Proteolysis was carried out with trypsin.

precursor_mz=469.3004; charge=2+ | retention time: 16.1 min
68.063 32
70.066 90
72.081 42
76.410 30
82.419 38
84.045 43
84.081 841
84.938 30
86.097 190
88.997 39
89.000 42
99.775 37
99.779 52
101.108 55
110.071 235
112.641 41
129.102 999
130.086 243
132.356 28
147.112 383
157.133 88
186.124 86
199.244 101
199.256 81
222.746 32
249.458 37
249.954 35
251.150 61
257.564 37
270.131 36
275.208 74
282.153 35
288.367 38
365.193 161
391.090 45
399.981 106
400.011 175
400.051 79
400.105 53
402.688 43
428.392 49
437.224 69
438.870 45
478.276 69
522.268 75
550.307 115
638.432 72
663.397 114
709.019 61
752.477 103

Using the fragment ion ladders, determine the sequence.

The precursor, m/z 469.3004 with charge state 2+, has neutral mass 936.586 Da.

y series from the C-terminal end, starting value H2O + H+ (19.018):
y1 147.112: +128.094 = K
y2 275.208: +128.096 = K
y? 638.432: +363.224 = a gap, left open
y? 752.477: +114.045 = N
The whole peptide (MH+) lies 185.12 above the last y ion, matching a gap that fits G + K (order open)

For the b series, read from the N-terminus and start from a proton (1.007):
b2 186.124: +185.117 = a gap that fits G + K (order open)
b4 437.224: +251.100 = a gap that fits H + N (order open)
b5 550.307: +113.083 = L/I
b6 663.397: +113.090 = L/I
MH+ minus water minus the last b ion: 256.19 = a mass that would fit K + K

Given the precursor mass, the b ion at 437.224 and the y ion at 638.432 break bonds that are 137.06 apart: H

Putting the steps together: [gap 185.117]NHLLKK. This is not a full sequence. Any L could be I.

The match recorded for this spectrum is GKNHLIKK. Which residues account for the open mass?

GK weighs 185.116, for the gap of 185.117.
Whole peptide: calculated 936.587 Da, measured 936.586.

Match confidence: secure
Peak identities: 129.102: y1-H2O | 84.081: imm(K-NH3) | 147.112: y1 | 130.086: y1-NH3 | 110.071: imm(H) | 86.097: imm(L/I) | 365.193: internal-NHL | 550.307: b5 | 663.397: b6 | 752.477: y6 | 186.124: b2 | 275.208: y2 | 638.432: y5 | 437.224: b4 | 478.276: internal-NHLI | 101.108: imm(K) | 282.153: b3-H2O